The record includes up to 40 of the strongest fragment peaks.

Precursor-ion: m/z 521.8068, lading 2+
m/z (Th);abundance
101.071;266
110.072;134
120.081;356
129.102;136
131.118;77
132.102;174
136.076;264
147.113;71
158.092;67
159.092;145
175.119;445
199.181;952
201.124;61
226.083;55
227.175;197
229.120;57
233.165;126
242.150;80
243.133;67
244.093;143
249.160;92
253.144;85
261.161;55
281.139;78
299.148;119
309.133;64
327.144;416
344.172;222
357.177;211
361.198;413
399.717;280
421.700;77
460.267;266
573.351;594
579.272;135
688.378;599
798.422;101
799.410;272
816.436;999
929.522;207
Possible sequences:
1) LLQDLVWR (confidence 99%)
Modifications: none | Formula: C49H79N13O12 | Theoretical neutral mass: 1041.5971 Da | Precursor mass error: +1.9 ppm | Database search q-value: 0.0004 | Protein match: EG:8D8.1 protein (fs(1)N, O76904) | Position in protein: 706-713 | Species: Drosophila melanogaster | Observed mass: 1041.599 Da
Assignments:
m/z 816.436: y6
m/z 199.181: a2
m/z 688.378: y5
m/z 573.351: y4
m/z 175.119: y1
m/z 361.198: y2
m/z 399.717: y6-H2O++
m/z 799.410: y6-NH3
m/z 460.267: y3
m/z 101.071: immonium Q
m/z 344.172: y2-NH3
m/z 357.177: int(LQD)
m/z 929.522: y7
m/z 227.175: b2
m/z 159.092: immonium W
m/z 244.093: int(QD)
m/z 798.422: y6-H2O
m/z 242.150: int(LQ)
m/z 158.092: y1-NH3
m/z 201.124: int(DL-CO)
m/z 229.120: int(DL)

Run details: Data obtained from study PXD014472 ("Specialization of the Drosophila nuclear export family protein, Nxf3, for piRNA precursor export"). This sample is of Drosophila melanogaster origin. Experimental condition: strain: w1118; material: ovary; genotype: wild type (control); time: 3-5 days old; treatment: Nxf3 immunoprecipitation; extract: anti-Nxf3 immunoprecipitate, on-bead trypsin digest. Proteolysis: trypsin. Fragment spectra were generated by HCD and measured on Q Exactive HF.